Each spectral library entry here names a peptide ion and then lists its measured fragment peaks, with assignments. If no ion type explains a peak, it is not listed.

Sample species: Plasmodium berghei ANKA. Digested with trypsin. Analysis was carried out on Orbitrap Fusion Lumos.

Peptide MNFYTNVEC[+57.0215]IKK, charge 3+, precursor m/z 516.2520
677.367  100 y(5)+
991.527  99 y(8)+
136.076  98 Imm-Y
890.478  72 y(7)+
246.091  62 b(2)+
147.113  53 y(1)+
776.438  45 y(6)+
548.325  45 y(4)+
1154.588  43 y(9)+
275.209  40 y(2)+
974.496  35 y(8)-NH3+
229.065  34 b(2)-NH3+
425.183  30 internal NFY
496.266  25 y(8)++
130.086  24 y(1)-NH3+
577.800  20 y(9)++
393.160  17 b(3)+
873.457  16 y(7)-NH3+
218.097  16 a(2)+
Assignment confidence: 99%

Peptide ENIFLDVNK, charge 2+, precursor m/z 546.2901
735.408  100 y(6)+
588.337  61 y(5)+
475.253  49 y(4)+
120.081  46 Imm-F
244.094  41 b(2)+
129.102  34 y(1)-H2O+
Assignment confidence: 99%

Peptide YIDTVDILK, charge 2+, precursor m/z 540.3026
249.161  100 a(2)+
136.076  91 Imm-Y
803.454  82 y(7)+
431.179  26 internal DTVD
916.538  17 y(8)+
277.156  13 b(2)+
688.425  12 y(6)+
260.198  11 y(2)+
488.310  10 y(4)+
201.124  6 internal TV
587.380  6 y(5)+
129.102  6 y(1)-H2O+
147.113  6 y(1)+
316.151  5 internal DTV
Assignment confidence: 99%